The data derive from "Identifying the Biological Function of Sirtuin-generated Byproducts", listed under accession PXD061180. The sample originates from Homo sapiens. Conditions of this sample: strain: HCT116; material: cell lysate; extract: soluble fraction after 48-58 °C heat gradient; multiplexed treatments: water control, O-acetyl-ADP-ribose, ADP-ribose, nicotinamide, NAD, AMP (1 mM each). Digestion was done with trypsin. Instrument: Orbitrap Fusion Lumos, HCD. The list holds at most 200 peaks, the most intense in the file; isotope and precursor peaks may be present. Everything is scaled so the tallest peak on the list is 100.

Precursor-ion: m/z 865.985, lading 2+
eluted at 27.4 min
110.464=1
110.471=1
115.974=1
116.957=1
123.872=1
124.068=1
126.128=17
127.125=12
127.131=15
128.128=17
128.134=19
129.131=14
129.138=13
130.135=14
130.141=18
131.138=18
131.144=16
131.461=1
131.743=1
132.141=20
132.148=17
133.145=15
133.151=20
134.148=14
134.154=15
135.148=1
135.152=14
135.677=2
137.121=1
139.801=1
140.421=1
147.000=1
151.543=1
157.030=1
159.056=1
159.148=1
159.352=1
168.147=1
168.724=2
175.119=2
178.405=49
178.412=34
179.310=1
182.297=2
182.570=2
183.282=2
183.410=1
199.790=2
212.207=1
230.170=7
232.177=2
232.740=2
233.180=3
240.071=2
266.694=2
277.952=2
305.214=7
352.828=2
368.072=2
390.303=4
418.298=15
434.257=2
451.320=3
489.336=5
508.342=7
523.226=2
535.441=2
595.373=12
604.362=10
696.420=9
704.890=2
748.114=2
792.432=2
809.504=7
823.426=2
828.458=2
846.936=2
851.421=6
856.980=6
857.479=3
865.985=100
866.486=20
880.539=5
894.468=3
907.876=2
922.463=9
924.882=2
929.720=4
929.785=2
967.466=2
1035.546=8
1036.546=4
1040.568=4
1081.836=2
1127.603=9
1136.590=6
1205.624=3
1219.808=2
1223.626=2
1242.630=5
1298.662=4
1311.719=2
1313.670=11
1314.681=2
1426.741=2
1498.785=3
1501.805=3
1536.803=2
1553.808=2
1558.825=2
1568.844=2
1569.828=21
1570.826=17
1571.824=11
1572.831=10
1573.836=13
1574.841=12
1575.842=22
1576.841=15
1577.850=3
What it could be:
#1 (tmtpro)-IADSC(cam)ALTSGK(tmtpro) - 99%
Calculated monoisotopic mass: 1729.9530 Da
Intensity explained: 64%
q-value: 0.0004
Protein match: Forkhead box protein J2 (FOXJ2, Q9P0K8)
Species: Homo sapiens
Observed mass: 1729.955 Da
Stretches of unproven order: none
Matched peaks: 451.32 [y1], 508.34 [y2], 595.37 [y3], 696.42 [y4], 809.50 [y5], 880.54 [y6], 1040.57 [y7], 1127.60 [y8], 1242.63 [y9], 1313.67 [y10], 418.30 [b1], 489.34 [b2], 604.36 [b3], 851.42 [b5], 922.46 [b6], 1035.55 [b7], 1136.59 [b8], 1223.63 [b9], 1205.62 [b9-H2O], 390.30 [a1], 823.43 [a5], 894.47 [a6], 856.98 [precursor-H2O++], 865.99 [precursor++], 305.21 [intact tag], 126.13 [reporter], 127.13 [reporter], 127.13 [reporter], 128.13 [reporter], 128.13 [reporter], 129.13 [reporter], 129.14 [reporter], 130.14 [reporter], 130.14 [reporter], 131.14 [reporter], 131.14 [reporter], 132.14 [reporter], 132.15 [reporter], 133.15 [reporter], 133.15 [reporter], 134.15 [reporter], 134.15 [reporter], 135.15 [reporter], 135.15 [reporter], 857.48 [precursor-H2O++ isotope], 866.49 [precursor++ isotope], 1036.55 [b7 isotope], 1314.68 [y10 isotope]